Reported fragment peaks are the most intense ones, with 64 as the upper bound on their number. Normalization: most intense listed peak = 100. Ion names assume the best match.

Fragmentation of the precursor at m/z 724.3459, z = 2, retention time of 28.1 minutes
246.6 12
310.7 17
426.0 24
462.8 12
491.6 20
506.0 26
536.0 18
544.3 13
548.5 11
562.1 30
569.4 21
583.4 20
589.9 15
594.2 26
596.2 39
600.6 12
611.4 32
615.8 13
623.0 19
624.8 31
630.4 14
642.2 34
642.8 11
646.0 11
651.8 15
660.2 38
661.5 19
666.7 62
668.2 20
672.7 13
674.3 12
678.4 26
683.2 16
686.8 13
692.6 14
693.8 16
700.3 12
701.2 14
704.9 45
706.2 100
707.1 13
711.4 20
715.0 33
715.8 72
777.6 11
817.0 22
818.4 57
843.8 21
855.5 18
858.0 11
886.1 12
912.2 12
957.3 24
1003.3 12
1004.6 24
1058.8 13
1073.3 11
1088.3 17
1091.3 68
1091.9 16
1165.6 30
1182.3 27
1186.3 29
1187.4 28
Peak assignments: 426.0 (b5-H2O), 596.2 (y10^2), 630.4 (b6), 660.2 (y12^2), 715.0 (precursor-H2O^2), 818.4 (y7), 957.3 (b9), 1091.3 (y9), 1186.3 (b11)
Potential peptides:
- EAGVSWVEVNDSR - confident, 99%
Modifications: none
Monoisotopic mass: 1446.6739 Da
Precursor error: +2.3 ppm
Explained intensity: 21%
Backbone bonds with an ion: 6 of 12
Species: Akkermansia muciniphila
Observed mass: 1446.677 Da

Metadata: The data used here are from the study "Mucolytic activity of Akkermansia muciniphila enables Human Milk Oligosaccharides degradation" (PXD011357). This sample is of Akkermansia muciniphila ATCC BAA-835 origin. The study asks whether Akkermansia muciniphila can grow on human milk and degrade human milk oligosaccharides using its mucin-degrading enzymes. Label-free proteomics compared cells grown in basal medium with purified mucin (15 h) against cells grown with 10% human milk (48 h), with 4 biological replicates each and each gel lane cut into three slices. The sample: strain: Muc T (ATCC BAA-835); material: cells; genotype: wild type; medium: basal medium with 0.5% purified mucin; time: 15 h. Cleaved with trypsin. The instrument in this experiment was LTQ Orbitrap; ions were fragmented by CID. Fragment m/z values are accurate only to about 0.5.